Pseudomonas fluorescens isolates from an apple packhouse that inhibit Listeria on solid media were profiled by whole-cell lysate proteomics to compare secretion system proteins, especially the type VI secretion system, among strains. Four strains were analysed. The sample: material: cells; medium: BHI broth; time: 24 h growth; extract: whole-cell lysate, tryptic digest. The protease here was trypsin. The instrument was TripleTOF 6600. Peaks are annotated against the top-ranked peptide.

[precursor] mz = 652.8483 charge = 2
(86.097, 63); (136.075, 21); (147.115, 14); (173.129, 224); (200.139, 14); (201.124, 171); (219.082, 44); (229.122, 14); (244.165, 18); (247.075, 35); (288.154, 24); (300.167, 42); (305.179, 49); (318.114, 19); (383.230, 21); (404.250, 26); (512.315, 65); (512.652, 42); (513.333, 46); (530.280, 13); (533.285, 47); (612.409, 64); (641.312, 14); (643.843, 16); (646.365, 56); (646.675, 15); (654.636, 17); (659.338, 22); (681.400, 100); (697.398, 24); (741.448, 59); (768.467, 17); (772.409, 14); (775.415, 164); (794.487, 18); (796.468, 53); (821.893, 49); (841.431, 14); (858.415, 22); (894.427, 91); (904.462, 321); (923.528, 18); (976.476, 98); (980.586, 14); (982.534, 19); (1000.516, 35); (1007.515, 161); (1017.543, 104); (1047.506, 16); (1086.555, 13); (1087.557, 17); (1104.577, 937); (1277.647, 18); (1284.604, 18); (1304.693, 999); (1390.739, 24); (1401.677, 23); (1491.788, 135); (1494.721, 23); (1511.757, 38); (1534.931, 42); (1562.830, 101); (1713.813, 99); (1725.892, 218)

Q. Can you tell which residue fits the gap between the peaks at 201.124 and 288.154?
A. Delta = 87.030; match: serine (S) (residue mass 87.032).

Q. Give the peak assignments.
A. y1 +K 147.12 | y3 +SA 305.18 | y4 +V 404.25 | y5 +E 533.29 | y6 +L 646.37 | y7 +E 775.42 | y8 +E 904.46 | y9 +L 1017.54 | y10 +S 1104.58 | b2 +SI 201.12 | b3 +S 288.15 | b5 +LE 530.28 | b6 +E 659.34 | b7 +L 772.41 | b9 +EV 1000.52 | b10 +S 1087.56 | y2-H2O 200.14 | y10-H2O 1086.56 | b4-H2O 383.23 | b6-H2O 641.31 | a2 173.13 | precursor-H2O++ 643.84 | precursor 1304.69 | imm(L/I) 86.10

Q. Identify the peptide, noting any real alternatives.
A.
- SISLEELEVSAK: high
Probably mixed in: EVYATLNQVDRDLYVR, charge 3, m/z 652.01; its peaks: y11 1390.74 | y12 1491.79 | y13 1562.83 | y14 1725.89